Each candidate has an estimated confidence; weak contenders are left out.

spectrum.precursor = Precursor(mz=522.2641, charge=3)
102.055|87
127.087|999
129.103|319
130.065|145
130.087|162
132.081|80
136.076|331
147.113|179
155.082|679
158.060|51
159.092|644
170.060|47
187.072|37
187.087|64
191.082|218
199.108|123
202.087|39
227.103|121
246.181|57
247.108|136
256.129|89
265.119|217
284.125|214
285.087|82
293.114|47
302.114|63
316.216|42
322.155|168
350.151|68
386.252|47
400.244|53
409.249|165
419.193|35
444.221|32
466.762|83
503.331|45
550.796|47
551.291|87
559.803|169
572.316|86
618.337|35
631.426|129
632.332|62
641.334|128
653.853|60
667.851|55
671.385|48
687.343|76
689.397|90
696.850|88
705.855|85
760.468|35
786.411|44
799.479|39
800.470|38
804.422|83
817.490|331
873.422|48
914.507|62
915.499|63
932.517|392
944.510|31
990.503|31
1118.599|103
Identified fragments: 147.113 y1 +K, 246.181 y2 +V, 631.426 y5 +TRK, 316.216 y5 2+, 760.468 y6 +E, 817.490 y7 +G, 409.249 y7 2+, 932.517 y8 +D, 466.762 y8 2+, 1118.599 y9 +W, 559.803 y9 2+, 641.334 y10 2+ +Y, 705.855 y11 2+ +E, 155.082 b2 +GP, 284.125 b3 +E, 129.103 y1-H2O, 130.087 y1-NH3, 799.479 y7-H2O, 800.470 y7-NH3, 400.244 y7-H2O 2+, 914.507 y8-H2O, 915.499 y8-NH3, 550.796 y9-H2O 2+, 551.291 y9-NH3 2+, 632.332 y10-H2O 2+, 696.850 y11-H2O 2+, 127.087 a2, 256.129 a3, 187.072 GE internal, 199.108 PE-CO internal, 227.103 PE internal, 265.119 EY-CO internal, 293.114 EY internal, 302.114 WD internal, 322.155 YW-CO internal, 350.151 YW internal, 386.252 TRK internal, 444.221 GETR internal, 102.055 imm. E, 136.076 imm. Y, 159.092 imm. W
What it could be:
1) GPEYWDGETRKVK	0.99
Modified residues: none; Molecular formula: C70H105N19O22; Calculated mass: 1563.7682 Da; Mass error: +1.5 ppm; Backbone bonds with an ion: 9 of 12; Measured neutral mass: 1563.770 Da; Residues the ladder does not order: G1-P2, T9-K11

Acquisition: The biological source of the sample is Homo sapiens. The peptide ions were fragmented by HCD.